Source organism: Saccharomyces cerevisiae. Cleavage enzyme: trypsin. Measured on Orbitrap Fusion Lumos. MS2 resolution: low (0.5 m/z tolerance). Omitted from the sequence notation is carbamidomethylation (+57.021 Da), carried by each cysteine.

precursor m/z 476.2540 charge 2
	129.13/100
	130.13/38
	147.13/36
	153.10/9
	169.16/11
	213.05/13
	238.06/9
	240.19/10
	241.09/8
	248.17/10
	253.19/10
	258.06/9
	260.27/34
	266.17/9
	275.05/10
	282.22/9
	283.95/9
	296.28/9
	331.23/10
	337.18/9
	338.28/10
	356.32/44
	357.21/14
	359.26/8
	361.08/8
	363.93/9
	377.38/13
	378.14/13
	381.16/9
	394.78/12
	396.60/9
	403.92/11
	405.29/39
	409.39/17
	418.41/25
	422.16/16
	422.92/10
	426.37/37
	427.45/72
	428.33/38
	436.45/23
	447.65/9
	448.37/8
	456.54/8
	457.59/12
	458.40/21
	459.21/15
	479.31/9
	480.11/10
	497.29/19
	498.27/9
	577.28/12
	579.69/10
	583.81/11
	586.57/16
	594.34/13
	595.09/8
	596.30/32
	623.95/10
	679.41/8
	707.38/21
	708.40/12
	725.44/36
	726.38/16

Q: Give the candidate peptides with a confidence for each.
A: KEVS[Phospho]PALK
Match confidence: secure

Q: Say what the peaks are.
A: 129.13: y1-H2O+, 147.13: y1+, 240.19: b2-H2O+, 258.06: b2+, 260.27: y2+, 331.23: y3+, 426.37: b4-H3PO4+, 427.45: p-H3PO4++, 428.33: y4+, 497.29: y5-H3PO4+, 594.34: b6-H3PO4+, 596.30: y6-H3PO4+, 707.38: b7-H3PO4+, 708.40: b7-H3PO4+ isotope, 725.44: y7-H3PO4+, 726.38: y7-H3PO4+ isotope

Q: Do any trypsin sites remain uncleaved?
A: No cut occurred after K1, so the count is 1.

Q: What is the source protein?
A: Protein LAS1 (LAS1, P36146), residues 441 to 448.

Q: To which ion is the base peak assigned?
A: For m/z 129.13, the assignment is y1-H2O+: the last residue (K), charge 1+ after loss of water.